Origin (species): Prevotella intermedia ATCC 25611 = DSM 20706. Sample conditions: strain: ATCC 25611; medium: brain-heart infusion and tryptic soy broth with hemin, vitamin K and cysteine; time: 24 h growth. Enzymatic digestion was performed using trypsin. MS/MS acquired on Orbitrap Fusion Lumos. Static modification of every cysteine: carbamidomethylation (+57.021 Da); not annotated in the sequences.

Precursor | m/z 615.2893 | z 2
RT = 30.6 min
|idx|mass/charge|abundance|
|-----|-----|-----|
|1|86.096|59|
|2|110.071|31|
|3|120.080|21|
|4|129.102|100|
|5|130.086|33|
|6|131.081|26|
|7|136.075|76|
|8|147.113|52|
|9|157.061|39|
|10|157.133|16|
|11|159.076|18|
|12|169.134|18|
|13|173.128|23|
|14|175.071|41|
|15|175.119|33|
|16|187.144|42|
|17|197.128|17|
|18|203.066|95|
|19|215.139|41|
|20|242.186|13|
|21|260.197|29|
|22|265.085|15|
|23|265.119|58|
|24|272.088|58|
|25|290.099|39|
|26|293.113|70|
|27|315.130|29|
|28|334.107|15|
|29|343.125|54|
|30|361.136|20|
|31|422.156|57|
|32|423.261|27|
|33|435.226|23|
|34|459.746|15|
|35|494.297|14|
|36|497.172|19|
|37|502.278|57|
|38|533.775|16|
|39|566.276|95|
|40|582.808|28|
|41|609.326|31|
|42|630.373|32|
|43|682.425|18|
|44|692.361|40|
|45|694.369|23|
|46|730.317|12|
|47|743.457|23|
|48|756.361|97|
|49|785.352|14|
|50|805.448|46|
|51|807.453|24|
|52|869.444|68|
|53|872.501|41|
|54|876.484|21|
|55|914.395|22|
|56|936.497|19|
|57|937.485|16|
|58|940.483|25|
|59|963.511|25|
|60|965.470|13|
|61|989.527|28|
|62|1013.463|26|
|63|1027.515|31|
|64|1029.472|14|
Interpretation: SDSAIM[+15.9949]DAYIK 99%
Explained intensity: 51% | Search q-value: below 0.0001 | Observed mass: 1228.564 Da | Residues whose order the peaks leave open: S1-D2
Ions assigned:
L/I immonium 86.096
y1-H2O 129.102
y1-NH3 130.086
Y immonium 136.075
y1 147.113
a2 175.071
b2 203.066
y2-H2O 242.186
y2 260.197
b3-H2O 272.088
b3 290.099
int. M[+15.9949]DA 334.107
b4-H2O 343.125
b4 361.136
y3 423.261
y7(2+) 435.226
y4 494.297
int. M[+15.9949]DAY 497.172
y5 609.326
y6-CH4SO 692.361
y6 756.361
y7-CH4SO 805.448
y7 869.444
y8-CH4SO 876.484
y8 940.483
y9-CH4SO 963.511
y9 1027.515
Probably mixed in: YEELKPM[+15.9949]FR (2+), giving y1 175.119, b2 293.113, b3 422.156, y4 566.276, y5 694.369, y6 807.453, y7 936.497